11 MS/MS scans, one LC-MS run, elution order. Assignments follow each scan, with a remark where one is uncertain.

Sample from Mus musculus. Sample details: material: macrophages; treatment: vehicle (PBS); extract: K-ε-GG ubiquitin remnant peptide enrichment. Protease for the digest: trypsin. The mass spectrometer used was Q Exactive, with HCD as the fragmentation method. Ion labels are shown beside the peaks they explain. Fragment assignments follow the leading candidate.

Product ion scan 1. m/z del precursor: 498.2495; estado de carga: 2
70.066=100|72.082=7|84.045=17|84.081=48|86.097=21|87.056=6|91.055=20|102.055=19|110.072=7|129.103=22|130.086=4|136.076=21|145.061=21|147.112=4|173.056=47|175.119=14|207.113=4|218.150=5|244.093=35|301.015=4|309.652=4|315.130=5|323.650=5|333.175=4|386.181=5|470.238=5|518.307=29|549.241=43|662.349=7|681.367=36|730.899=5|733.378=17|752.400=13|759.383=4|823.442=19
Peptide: no peptide assigned
Measured neutral mass: 994.484 Da

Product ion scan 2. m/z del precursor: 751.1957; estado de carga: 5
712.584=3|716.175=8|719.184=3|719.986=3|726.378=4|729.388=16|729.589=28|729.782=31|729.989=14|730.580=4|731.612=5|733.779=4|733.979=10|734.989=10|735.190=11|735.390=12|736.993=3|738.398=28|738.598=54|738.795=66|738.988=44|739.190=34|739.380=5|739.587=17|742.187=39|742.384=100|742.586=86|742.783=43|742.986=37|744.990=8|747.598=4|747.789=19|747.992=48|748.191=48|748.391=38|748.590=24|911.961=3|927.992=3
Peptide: unassigned
Measured neutral mass: 3750.942 Da

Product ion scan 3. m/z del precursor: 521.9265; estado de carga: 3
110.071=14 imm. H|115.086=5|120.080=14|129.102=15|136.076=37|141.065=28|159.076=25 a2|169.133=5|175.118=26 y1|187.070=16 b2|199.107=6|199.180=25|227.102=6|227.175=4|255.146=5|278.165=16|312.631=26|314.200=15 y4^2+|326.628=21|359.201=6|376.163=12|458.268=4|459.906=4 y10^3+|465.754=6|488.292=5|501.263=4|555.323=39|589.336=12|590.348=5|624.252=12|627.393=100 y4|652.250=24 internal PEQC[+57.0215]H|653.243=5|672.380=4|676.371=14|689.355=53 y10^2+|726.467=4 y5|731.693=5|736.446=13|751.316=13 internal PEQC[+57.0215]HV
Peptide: ADPEQC[+57.0215]HVPLK[+114.0429]R
Match confidence: 50%
Other contenders: other, probability 50%
Measured neutral mass: 1562.758 Da

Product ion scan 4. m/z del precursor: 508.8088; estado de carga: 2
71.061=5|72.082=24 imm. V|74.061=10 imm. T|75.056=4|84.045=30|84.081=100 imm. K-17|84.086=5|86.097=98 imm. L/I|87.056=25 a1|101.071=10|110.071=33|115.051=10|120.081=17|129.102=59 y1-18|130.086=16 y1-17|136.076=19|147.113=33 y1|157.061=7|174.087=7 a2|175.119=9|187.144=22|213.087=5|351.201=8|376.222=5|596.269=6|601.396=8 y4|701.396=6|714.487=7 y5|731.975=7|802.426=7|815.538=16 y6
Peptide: NSTIK[+114.0429]VLK
Match confidence: 90%
PTMs: a diglycine remnant of ubiquitin on K5; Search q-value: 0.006; Measured neutral mass: 1015.603 Da; Order taken from the database: N1-S2, K5-L7

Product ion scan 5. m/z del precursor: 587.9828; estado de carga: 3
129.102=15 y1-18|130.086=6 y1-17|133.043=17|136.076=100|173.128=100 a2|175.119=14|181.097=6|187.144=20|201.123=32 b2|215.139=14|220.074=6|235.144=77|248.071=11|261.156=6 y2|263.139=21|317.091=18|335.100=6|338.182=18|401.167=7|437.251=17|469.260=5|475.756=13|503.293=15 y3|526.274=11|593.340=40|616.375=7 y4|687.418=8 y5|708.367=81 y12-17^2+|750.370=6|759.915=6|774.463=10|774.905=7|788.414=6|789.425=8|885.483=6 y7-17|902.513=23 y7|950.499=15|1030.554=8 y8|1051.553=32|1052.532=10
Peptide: SLESTTLQQSALK[+114.0429]NK
Match confidence: 98%
PTMs: a diglycine remnant of ubiquitin on K13; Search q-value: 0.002; Measured neutral mass: 1760.927 Da; Order taken from the database: S1-L2, E3-L7, Q9-S10, N14-K15

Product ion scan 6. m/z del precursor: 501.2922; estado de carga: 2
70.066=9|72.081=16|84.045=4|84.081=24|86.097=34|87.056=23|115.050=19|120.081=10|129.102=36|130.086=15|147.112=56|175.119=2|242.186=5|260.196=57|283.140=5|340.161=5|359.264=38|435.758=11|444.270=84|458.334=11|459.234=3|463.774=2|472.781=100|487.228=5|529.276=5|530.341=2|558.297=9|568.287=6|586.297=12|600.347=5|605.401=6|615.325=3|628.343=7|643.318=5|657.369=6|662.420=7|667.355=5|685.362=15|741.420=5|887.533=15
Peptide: not identified
Measured neutral mass: 1000.570 Da

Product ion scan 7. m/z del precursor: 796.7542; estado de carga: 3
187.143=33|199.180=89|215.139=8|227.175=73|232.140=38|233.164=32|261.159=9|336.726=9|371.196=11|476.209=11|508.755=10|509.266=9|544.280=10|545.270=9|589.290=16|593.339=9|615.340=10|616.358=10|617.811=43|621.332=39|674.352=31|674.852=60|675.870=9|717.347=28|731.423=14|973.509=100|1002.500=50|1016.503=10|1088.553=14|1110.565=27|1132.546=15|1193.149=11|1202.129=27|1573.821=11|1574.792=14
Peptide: unknown
Measured neutral mass: 2387.241 Da

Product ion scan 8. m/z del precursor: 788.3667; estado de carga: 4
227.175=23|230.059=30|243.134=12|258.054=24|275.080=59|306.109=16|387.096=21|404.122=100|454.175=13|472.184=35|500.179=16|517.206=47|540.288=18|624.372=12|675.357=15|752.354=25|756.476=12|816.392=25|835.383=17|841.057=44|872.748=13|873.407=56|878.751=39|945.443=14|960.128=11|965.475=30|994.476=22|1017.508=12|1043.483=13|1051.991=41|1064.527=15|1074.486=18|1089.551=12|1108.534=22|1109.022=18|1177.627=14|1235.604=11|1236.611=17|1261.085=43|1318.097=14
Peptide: no peptide assigned
Measured neutral mass: 3149.438 Da

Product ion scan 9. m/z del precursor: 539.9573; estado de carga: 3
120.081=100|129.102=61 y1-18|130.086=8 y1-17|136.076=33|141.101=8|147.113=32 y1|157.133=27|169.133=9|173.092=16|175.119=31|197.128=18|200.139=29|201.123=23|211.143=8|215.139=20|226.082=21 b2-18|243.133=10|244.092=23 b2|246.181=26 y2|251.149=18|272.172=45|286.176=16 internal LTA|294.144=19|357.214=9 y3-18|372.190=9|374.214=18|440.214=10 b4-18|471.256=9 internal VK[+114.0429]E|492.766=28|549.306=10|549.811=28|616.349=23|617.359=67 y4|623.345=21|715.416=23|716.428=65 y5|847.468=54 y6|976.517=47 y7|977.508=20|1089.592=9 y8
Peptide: ENLTALEMVK[+114.0429]EVK
Match confidence: 99%
PTMs: a diglycine remnant of ubiquitin on K10; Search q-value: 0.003; Measured neutral mass: 1616.850 Da; Order taken from the database: E1-N2, L3-A5, K10-E11

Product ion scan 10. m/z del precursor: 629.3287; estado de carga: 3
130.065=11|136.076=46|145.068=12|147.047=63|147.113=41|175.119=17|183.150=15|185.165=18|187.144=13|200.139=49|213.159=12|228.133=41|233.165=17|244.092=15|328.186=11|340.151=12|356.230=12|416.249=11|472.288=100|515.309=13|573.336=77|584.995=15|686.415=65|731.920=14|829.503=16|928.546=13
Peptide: unassigned
Measured neutral mass: 1884.964 Da

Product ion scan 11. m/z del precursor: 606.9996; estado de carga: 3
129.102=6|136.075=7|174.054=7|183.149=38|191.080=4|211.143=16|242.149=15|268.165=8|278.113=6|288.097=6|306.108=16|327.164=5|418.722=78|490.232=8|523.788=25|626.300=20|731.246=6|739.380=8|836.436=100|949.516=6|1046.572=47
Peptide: unassigned
Measured neutral mass: 1817.977 Da